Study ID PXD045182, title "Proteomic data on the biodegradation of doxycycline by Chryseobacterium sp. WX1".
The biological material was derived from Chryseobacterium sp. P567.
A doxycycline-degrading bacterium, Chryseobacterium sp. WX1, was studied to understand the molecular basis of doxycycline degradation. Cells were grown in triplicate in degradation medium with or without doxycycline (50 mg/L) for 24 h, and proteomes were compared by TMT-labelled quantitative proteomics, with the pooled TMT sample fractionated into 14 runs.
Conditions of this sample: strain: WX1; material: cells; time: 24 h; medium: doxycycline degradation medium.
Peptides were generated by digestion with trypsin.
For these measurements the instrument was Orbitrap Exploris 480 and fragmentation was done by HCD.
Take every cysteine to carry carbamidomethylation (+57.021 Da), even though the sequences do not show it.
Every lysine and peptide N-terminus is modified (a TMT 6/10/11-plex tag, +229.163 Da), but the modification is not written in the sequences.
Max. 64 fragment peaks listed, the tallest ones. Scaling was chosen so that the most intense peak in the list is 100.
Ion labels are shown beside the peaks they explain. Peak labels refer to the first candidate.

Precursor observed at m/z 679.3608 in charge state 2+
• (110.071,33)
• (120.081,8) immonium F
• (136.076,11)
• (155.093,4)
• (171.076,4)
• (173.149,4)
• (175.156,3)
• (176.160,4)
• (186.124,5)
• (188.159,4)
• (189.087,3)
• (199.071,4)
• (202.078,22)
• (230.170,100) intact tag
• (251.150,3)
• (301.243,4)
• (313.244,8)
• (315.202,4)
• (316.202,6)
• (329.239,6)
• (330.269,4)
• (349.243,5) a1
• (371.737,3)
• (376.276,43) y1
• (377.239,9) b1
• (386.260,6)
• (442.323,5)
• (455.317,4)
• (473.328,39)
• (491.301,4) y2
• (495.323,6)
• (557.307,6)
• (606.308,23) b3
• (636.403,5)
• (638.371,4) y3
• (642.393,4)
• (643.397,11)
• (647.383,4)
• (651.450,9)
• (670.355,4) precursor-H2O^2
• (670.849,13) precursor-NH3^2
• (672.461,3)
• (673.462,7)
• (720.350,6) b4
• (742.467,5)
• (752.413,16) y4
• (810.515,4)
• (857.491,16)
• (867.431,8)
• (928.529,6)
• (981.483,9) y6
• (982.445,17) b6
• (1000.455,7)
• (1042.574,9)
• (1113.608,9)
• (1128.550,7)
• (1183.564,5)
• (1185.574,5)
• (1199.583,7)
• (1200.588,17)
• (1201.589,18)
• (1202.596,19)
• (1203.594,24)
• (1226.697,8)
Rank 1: FNDNFDK, 95%
Calculated mass: 1356.7080 Da; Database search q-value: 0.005; Neutral mass: 1356.707 Da; Specificity: one end was not made by the enzyme; Order not shown by the fragments: N2-D3